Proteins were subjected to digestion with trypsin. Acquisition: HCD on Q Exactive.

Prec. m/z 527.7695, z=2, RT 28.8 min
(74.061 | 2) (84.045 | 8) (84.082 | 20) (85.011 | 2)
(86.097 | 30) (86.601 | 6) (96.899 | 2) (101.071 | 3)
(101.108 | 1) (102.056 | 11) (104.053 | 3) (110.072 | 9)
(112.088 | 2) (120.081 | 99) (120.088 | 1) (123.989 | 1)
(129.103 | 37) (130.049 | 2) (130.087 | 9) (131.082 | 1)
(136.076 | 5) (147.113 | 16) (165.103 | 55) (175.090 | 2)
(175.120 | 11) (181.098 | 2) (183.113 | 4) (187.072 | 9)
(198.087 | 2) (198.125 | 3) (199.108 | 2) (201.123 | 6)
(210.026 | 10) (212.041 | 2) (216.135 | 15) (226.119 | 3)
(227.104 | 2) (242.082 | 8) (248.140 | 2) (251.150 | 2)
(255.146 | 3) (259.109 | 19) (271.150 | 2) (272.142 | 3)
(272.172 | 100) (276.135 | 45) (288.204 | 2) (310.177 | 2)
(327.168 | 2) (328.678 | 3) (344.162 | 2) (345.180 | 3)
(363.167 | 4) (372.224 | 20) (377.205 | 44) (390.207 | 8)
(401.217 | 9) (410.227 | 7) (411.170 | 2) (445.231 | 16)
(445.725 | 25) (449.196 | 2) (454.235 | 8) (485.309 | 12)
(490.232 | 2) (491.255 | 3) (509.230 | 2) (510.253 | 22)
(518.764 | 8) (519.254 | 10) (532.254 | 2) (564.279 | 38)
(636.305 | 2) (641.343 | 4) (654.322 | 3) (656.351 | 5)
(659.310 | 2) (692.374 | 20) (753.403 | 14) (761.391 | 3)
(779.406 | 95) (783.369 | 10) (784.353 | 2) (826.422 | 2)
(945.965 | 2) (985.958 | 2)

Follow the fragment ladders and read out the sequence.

Neutral precursor mass: 1053.524 Da, from m/z 527.7695 at charge 2+.

With water plus a proton (19.018) as the starting point, the y ladder from the C-terminus reads:
y1 175.120: +156.102 = R
y2 272.172: +97.052 = P
y3 401.217: +129.045 = E
y4 564.279: +163.062 = Y
y5 692.374: +128.095 = K
y6 779.406: +87.032 = S
MH+ minus the last y ion: 275.13 = tentatively F + Q, or K + M(+15.99), order unknown

Reading the b ions from the N-terminus, with a proton (1.007) as the start:
b2 276.135: +275.128 = tentatively F + Q, or K + M(+15.99), order unknown
b3 363.167: +87.032 = S
b5 654.322: +291.155 = tentatively K + Y, order unknown
b6 783.369: +129.047 = E
Difference between MH+ less water and the last b ion: 253.15 = tentatively P + R, order unknown

That gives <275.128>SKYEPR; these steps do not settle the rest.

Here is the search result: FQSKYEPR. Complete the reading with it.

275.128 Da is FQ, whose residues add up to 275.127.
Total: 1053.524 Da calculated, 1053.524 Da from the precursor.

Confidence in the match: near certain, 99%
Peaks accounted for: y1 at 175.120, y2 at 272.172, y3 at 401.217, y4 at 564.279, y5 at 692.374, y6 at 779.406, y6++ at 390.207, y7++ at 454.235, b2 at 276.135, b3 at 363.167, b5 at 654.322, b6 at 783.369, y2-NH3 at 255.146, y6-H2O at 761.391, y7-H2O++ at 445.231, y7-NH3++ at 445.725, b2-NH3 at 259.109, a2 at 248.140, precursor-H2O++ at 518.764, precursor-NH3++ at 519.254, internal-SK-H2O at 198.125, internal-EP-CO at 199.108, internal-SK at 216.135, internal-EP at 227.104, imm E-H2O at 84.045, imm K-NH3 at 84.082, imm Q at 101.071, imm K at 101.108, imm E at 102.056, imm R-NH3 at 112.088, imm F at 120.081, imm Y at 136.076